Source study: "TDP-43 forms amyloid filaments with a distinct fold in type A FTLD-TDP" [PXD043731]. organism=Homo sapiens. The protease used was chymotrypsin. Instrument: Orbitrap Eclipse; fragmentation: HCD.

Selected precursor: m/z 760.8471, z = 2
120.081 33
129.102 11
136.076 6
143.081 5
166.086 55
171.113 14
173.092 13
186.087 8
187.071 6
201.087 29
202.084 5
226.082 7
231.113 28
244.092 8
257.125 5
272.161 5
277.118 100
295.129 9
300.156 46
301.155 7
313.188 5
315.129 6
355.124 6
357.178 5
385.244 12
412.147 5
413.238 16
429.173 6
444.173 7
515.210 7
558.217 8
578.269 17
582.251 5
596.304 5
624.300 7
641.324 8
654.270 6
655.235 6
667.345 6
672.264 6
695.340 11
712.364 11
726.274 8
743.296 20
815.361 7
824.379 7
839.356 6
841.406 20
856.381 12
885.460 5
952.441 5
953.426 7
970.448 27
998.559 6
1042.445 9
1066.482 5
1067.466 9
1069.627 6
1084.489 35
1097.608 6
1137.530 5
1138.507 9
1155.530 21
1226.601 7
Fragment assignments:
166.086 y1
295.129 y2
171.113 b2
300.156 b3
413.238 b4
641.324 b7
712.364 b8
841.406 b9
970.448 b10
1084.489 b11
1155.530 b12
277.118 y2-H2O
624.300 b7-NH3
695.340 b8-NH3
824.379 b9-NH3
952.441 b10-H2O
953.426 b10-NH3
1066.482 b11-H2O
1067.466 b11-NH3
1138.507 b12-NH3
272.161 a3
385.244 a4
143.081 internal-AA
173.092 internal-AE-CO
186.087 internal-NA
187.071 internal-GE
201.087 internal-AE
226.082 internal-EN-H2O
244.092 internal-EN
257.125 internal-NAA
315.129 internal-NAE
357.178 internal-GEIG
444.173 internal-NAEE
120.081 imm(F)
Match: IGEIGGNAEENAAEF
Assignment confidence: 99%
Modified residues: none
Chemical formula: C64H97N17O26
Precursor mass error: +0.4 ppm
Cleavages seen: 11 of 14
Protein: Succinate--CoA ligase [ADP/GDP-forming] subunit alpha, mitochondrial (SUCLG1, P53597)
Position in protein: 255-269
Neutral mass: 1519.680 Da
Order taken from the database: I1-G2, G5-N7